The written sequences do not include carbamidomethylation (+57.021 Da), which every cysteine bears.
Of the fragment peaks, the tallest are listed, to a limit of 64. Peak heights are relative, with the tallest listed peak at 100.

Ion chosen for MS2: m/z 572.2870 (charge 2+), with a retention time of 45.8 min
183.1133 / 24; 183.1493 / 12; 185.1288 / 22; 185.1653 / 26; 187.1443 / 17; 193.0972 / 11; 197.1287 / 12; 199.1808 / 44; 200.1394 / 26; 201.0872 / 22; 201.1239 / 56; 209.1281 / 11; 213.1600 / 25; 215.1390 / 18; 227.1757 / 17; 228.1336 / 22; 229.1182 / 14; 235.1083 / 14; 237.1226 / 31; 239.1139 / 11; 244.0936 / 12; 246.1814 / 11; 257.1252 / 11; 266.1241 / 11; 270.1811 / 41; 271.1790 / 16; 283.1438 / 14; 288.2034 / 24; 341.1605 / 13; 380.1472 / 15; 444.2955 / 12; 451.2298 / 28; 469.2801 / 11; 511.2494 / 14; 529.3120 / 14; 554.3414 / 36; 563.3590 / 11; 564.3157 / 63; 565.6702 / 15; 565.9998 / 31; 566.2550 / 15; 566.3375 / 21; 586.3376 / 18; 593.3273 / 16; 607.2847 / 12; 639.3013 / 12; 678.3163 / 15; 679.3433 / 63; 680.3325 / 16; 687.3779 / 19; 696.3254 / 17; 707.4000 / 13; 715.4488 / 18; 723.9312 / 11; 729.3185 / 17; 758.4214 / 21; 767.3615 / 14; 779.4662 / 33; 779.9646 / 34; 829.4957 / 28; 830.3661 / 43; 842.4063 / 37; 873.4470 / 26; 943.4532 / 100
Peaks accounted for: {"y7": 943.4532, "y5": 679.3433, "y4": 564.3157, "b2": 201.1239, "y6": 842.4063, "b2-H2O": 183.1133, "y2": 288.2034, "y2-NH3": 271.1790, "internal TYD": 380.1472}
Best hit: TVTYDFERL, 99%
Modifications: none
Molecular formula: C52H78N12O17
Theoretical neutral mass: 1142.5608 Da
Error: -1.2 ppm
Intensity explained: 27%
Backbone bonds with an ion: 5 of 8
Cleavage: one end was not made by the enzyme

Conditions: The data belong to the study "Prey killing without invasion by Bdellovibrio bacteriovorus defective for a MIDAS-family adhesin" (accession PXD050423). Sample details: organism: Escherichia coli prey with Bdellovibrio bacteriovorus predator; strain: B. bacteriovorus HD100 Δbd0875 on E. coli S17-1; material: empty bdelloplasts enriched by Percoll gradient; genotype: predator deletion of bd0875 (MIDAS adhesin). Proteolysis was carried out with trypsin. The fragmentation method was HCD, and the measurements were made on Q Exactive.